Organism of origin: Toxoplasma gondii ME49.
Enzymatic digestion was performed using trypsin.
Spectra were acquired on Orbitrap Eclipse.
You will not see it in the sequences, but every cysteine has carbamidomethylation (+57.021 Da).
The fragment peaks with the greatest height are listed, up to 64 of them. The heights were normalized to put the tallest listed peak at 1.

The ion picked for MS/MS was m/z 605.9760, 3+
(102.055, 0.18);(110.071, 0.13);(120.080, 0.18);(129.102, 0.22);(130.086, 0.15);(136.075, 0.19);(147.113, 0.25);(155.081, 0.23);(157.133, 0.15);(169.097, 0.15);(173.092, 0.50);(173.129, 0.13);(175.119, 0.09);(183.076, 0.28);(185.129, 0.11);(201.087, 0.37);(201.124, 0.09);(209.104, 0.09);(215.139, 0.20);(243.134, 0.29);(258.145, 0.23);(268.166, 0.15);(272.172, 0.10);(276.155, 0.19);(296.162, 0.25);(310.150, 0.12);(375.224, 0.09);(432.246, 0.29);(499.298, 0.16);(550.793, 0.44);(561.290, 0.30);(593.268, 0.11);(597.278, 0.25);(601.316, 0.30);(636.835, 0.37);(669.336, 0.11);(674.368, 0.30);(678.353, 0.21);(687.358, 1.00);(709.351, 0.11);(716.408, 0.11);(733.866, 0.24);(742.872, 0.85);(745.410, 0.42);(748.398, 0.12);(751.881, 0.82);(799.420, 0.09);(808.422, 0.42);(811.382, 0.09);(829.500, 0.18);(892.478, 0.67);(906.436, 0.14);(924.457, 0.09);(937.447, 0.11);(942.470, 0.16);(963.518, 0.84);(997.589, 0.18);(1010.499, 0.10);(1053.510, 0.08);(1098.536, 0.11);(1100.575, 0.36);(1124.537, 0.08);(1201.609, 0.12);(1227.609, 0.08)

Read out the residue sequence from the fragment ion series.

The precursor at m/z 605.9760 with charge 3+ has a neutral mass of 1814.906 Da.

y series, read from the C-terminus, starting from water plus a proton (19.018):
y1 147.113: +128.095 = K
y2 276.155: +129.042 = E
y3 375.224: +99.069 = V
y4 432.246: +57.022 = G
y5 561.290: +129.044 = E
y6 674.368: +113.078 = L/I
y7 745.410: +71.042 = A
y8 892.478: +147.068 = F
y9 963.518: +71.040 = A
y10 1100.575: +137.057 = H
y11 1201.609: +101.034 = T
From: last y ion; to: whole peptide (MH+); difference: 614.30 = a gap (residues unknown)

These steps get as far as {614.30}THAFALEGVEK, leaving the gaps open. L = Leu or Ile.

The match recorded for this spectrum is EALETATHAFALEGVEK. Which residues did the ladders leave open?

EALETA weighs 614.291, for the gap of 614.30.
The whole peptide comes to 1814.905 Da, against 1814.906 measured.

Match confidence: almost certain
Assignments: 687.36 y13^2, 742.87 y14-H2O^2, 963.52 y9, 751.88 y14^2, 892.48 y8, 173.09 a2, 550.79 y10^2, 745.41 y7, 808.42 y15^2, 201.09 b2, 636.84 y12^2, 1100.58 y10, 561.29 y5, 674.37 y6, 601.32 y11^2, 243.13 int. LE, 432.25 y4, 183.08 b2-H2O, 296.16 b3-H2O, 147.11 y1, 258.15 y2-H2O, 129.10 y1-H2O, 678.35 y13-H2O^2, 215.14 int. LE-CO, 276.16 y2, 120.08 imm. F, 102.06 a1, 157.13 int. AL-CO, 130.09 y1-NH3, 906.44 b9-H2O, 110.07 imm. H, 310.15 int. ATH, 1201.61 y11, 185.13 int. AL, 799.42 y15-H2O^2, 375.22 y3, 209.10 int. HA, 1124.54 b11-H2O, 1053.51 b10-H2O